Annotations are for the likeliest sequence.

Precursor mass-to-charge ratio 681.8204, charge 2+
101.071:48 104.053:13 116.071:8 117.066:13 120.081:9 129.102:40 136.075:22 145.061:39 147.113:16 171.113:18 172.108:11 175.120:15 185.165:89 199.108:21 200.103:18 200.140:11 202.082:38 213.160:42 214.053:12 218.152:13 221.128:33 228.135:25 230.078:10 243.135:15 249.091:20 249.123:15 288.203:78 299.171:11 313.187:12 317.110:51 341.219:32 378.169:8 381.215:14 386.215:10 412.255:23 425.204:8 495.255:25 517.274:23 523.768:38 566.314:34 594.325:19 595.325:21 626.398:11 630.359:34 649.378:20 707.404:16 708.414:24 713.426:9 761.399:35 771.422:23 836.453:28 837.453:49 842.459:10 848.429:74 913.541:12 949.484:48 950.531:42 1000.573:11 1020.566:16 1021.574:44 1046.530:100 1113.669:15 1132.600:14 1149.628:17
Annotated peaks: 175.120 = y1+; 288.203 = y2+; 517.274 = y4+; 630.359 = y5+; 761.399 = y6+; 848.429 = y7+; 949.484 = y8+; 1046.530 = y9+; 523.768 = y9++; 145.061 = b2+; 202.082 = b3+; 317.110 = b4+; 117.066 = a2+; 230.078 = int(GGD); 104.053 = M immonium
Possible sequences:
- SGGDPTSMINDLR, probability 0.99
Molecular formula: C54H91N17O22S; Theoretical neutral mass: 1361.6245 Da; Error: +1.3 ppm; Intensity explained: 36%; Stretches of unproven order: S1-G2, N10-D11

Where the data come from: This one is from Maribacter sp. MAR_2009_72. The sample: strain: MAR_2009_72 (DSM 29384); material: cells; medium: HaHa_100V with 0.3 g/L casamino acids; treatment: galactose; dose: 2 g/L; time: harvest at OD600 0.25. Digestion of the proteins employed trypsin. The measurements used Q Exactive HF as the mass spectrometer and HCD for fragmentation.